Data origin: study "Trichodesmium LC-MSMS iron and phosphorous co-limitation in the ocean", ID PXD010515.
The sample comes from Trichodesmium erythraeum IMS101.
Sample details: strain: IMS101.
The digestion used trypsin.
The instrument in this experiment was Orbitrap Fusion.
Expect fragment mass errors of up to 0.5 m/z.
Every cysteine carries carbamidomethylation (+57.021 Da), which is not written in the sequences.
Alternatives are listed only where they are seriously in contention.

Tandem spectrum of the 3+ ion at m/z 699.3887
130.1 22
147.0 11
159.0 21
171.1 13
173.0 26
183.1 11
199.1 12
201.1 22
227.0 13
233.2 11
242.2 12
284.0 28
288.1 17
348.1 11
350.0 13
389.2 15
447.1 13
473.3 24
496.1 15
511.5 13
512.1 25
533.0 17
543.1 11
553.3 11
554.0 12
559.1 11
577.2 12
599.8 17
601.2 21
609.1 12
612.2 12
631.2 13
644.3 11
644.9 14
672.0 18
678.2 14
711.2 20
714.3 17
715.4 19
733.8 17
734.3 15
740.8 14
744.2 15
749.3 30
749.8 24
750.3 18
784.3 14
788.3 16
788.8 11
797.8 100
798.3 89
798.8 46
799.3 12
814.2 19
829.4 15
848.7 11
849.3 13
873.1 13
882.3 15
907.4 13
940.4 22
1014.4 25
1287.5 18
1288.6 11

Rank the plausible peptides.
ISTVTPPISWGQDLQGLRK
P(correct): 0.99

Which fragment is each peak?
y1 +K	147.0
y4 +GLR	473.3
y5 +Q	601.2
y6 +L	714.3
y7 +D	829.4
y9 +GQ	1014.4
y11 +SW	1287.5
y11++	644.3
y13++ +PI	749.3
y14++ +P	797.8
y8-NH3	940.4
b3-H2O	284.0
a2	173.0
b2 or b4++	201.1
imm(W)	159.0
y11 iso1	1288.6

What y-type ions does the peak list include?
y1, y4, y5, y6, y7, y9, y11, y13 and y14.

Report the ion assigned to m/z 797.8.
At m/z 797.8: y14++, corresponding to the last 14 residues (PPISWGQDLQGLRK), charge 2+.